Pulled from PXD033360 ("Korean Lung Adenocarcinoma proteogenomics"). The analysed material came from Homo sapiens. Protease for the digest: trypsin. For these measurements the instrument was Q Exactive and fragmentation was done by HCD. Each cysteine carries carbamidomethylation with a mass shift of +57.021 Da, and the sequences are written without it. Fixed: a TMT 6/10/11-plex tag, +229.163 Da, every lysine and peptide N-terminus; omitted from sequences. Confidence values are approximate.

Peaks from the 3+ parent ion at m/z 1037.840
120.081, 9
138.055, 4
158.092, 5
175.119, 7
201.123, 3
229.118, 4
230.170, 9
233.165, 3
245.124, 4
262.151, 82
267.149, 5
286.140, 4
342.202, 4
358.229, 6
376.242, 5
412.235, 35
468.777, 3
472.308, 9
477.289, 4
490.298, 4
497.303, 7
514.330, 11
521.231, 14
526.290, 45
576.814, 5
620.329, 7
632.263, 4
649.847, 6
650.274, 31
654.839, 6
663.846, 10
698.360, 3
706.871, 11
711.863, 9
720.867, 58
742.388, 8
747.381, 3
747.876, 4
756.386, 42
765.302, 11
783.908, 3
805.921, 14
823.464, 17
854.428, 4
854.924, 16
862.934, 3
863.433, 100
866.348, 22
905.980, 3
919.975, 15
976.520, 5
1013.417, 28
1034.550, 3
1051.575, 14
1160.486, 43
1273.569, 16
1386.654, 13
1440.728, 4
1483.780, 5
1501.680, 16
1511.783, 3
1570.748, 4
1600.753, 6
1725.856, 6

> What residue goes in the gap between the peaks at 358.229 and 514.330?
gap=156.101; residue=arginine (R); residue mass=156.101

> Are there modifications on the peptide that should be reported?
None.

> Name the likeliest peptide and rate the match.
1) QRPPDLDTSSNAVDLLFFTDESGDSR: very high

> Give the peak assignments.
120.081: immonium F; 158.092: y1-NH3; 175.119: y1; 201.123: int(DL-CO); 229.118: int(DL); 230.170: tag ion; 245.124: y2-NH3; 262.151: y2; 286.140: int(AVD); 342.202: int(DLL); 358.229: b1; 412.235: b5^2; 468.777: b6^2; 497.303: b2-NH3; 514.330: b2; 521.231: y5; 526.290: b7^2; 576.814: b8^2; 620.329: b9^2; 632.263: y6-H2O; 650.274: y6; 654.839: b10-H2O^2; 663.846: b10^2; 711.863: b11-H2O^2; 720.867: b11^2; 747.381: b12-H2O^2; 747.876: b12-NH3^2; 756.386: b12^2; 765.302: y7; 805.921: b13^2; 823.464: b5; 854.428: b14-H2O^2; 854.924: b14-NH3^2; 863.433: b14^2; 866.348: y8; 919.975: b15^2; 976.520: b16^2; 1013.417: y9; 1034.550: b7-NH3; 1051.575: b7; 1160.486: y10; 1273.569: y11; 1386.654: y12; 1440.728: b11; 1501.680: y13; 1600.753: y14; 1725.856: b14

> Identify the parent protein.
Complement C1r subcomponent (C1R, P00736), residues 271 to 296.

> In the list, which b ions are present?
b1, b2, b5, b6, b7, b8, b9, b10, b11, b12, b13, b14, b15 and b16.